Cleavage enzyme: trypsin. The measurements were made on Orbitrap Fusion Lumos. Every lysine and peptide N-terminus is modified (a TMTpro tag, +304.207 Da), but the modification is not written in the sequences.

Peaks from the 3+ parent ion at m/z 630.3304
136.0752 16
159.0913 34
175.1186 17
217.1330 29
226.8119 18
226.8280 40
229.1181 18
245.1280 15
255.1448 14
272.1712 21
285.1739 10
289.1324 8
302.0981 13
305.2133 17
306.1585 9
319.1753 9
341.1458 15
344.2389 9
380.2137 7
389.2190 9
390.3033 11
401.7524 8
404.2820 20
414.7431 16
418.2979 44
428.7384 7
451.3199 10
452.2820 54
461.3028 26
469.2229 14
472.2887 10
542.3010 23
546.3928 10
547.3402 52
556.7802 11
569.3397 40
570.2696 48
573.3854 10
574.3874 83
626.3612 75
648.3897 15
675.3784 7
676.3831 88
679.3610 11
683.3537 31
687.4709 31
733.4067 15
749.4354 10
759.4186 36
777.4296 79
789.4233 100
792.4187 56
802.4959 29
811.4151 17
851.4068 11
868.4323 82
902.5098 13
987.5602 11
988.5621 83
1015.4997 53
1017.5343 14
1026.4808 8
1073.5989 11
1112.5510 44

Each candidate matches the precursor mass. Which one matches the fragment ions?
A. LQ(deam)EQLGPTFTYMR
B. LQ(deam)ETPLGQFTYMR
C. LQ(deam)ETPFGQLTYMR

Option C. The b and y ions that match come to 7 for A, 12 for B and 14 for C.

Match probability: 99%
Peak assignments: imm Y = 136.0752 | y1 = 175.1186 | y2-NH3 = 289.1324 | intact tag = 305.2133 | y2 = 306.1585 | a1 = 390.3033 | b1 = 418.2979 | y3 = 469.2229 | b2 = 547.3402 | y9^2 = 556.7802 | y4 = 570.2696 | a3 = 648.3897 | b3 = 676.3831 | y5 = 683.3537 | a4 = 749.4354 | b4-H2O = 759.4186 | b4 = 777.4296 | y6 = 811.4151 | y7-NH3 = 851.4068 | y7 = 868.4323 | y8 = 1015.4997 | y9 = 1112.5510